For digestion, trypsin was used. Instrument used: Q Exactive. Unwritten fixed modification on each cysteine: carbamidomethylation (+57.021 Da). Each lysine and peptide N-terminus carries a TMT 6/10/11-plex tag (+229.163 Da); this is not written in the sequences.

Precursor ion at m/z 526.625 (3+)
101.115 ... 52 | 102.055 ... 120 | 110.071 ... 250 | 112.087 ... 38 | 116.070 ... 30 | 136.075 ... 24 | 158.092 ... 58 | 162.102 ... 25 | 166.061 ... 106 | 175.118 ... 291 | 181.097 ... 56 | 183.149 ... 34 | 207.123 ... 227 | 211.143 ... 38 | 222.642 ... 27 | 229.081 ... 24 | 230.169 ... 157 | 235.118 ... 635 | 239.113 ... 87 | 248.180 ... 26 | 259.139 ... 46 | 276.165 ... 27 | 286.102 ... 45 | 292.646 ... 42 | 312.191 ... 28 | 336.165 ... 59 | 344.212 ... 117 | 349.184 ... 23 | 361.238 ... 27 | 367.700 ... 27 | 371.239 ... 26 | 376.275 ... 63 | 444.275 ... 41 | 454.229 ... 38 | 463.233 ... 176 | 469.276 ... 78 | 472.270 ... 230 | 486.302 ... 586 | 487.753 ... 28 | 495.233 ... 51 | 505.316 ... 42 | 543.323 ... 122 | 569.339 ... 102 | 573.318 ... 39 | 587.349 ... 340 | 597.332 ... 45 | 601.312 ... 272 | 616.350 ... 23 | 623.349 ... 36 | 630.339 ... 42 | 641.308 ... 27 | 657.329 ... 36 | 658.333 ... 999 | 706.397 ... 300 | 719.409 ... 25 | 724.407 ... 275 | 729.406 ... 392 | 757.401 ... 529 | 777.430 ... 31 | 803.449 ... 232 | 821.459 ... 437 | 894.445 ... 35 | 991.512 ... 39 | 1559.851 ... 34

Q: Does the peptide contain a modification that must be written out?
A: Nope.

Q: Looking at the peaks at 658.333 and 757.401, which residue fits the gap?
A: The separation is 99.068, consistent with valine (V) at residue mass 99.068.

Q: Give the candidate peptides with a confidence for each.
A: NQEGVPHTPLTR
Confidence in the match: very strong

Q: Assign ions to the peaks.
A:
mz,ion
175.118,y1
276.165,y2
486.302,y4
587.349,y5
724.407,y6
821.459,y7
344.212,b1
472.270,b2
601.312,b3
658.333,b4
757.401,b5
991.512,b7
158.092,y1-17
259.139,y2-17
371.239,y3-18
469.276,y4-17
569.339,y5-18
706.397,y6-18
803.449,y7-18
641.308,b4-17
444.275,a2
573.318,a3
630.339,a4
729.406,a5
183.149,PL-28 internal
207.123,PH-28 internal
211.143,PL internal
235.118,PH internal
239.113,HT internal
312.191,TPL internal
336.165,PHT internal
102.055,immonium E
110.071,immonium H
112.087,immonium R-17
230.169,whole tag